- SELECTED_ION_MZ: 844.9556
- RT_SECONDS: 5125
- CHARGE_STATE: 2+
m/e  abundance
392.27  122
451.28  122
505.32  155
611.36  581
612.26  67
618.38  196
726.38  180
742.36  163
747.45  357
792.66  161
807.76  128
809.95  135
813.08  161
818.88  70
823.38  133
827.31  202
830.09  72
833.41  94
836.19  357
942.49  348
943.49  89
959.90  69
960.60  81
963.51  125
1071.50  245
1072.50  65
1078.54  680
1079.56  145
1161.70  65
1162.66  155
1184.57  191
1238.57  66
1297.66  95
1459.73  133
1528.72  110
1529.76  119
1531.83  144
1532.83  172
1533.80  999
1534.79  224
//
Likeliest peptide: (+304.21)-SLLESEDC(+57.02)K(+304.21) (very high)
Chemical formula: C59[13C]14H123N13[15N]4O25S; Monoisotopic mass: 1687.8948 Da; Explained intensity: 54%; Cleavages seen: 7 of 8; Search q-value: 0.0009; Precursor neutral mass: 1687.897 Da; Residues whose order the peaks leave open: S5-E6
Marked peaks:
b1	392.27
y1	451.28
b2	505.32
y2	611.36
y2 isotope	612.26
b3	618.38
y3	726.38
b4	747.45
precursor-18^2	836.19
y5	942.49
y5 isotope	943.49
b6	963.51
y6	1071.50
y6 isotope	1072.50
b7	1078.54
b7 isotope	1079.56
y7	1184.57
b8	1238.57
y8	1297.66

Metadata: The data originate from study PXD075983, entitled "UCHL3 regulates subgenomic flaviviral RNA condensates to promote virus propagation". Sample species: Homo sapiens. The study asks which host proteins associate with Zika virus subgenomic flaviviral RNA (sfRNA) during infection. HEK293 cells expressing a BoxB-tagged sfRNA or a control RNA motif together with the BASU biotin ligase were infected with Zika virus or mock-infected, and biotinylated proteins were captured on streptavidin and quantified by isobaric-labelled LC-MS/MS. Sample details: strain: HEK293; material: streptavidin pulldown of cell lysate; extract: biotinylated proteins (BASU proximity labelling, streptavidin enrichment); mixed conditions: ZIKV sfRNA-BoxB or control RNA motif, Zika virus or mock infection. Digestion protease: trypsin. Data were collected with CID fragmentation on Q Exactive HF. Fragment masses are of low resolution, good to about 0.5 m/z.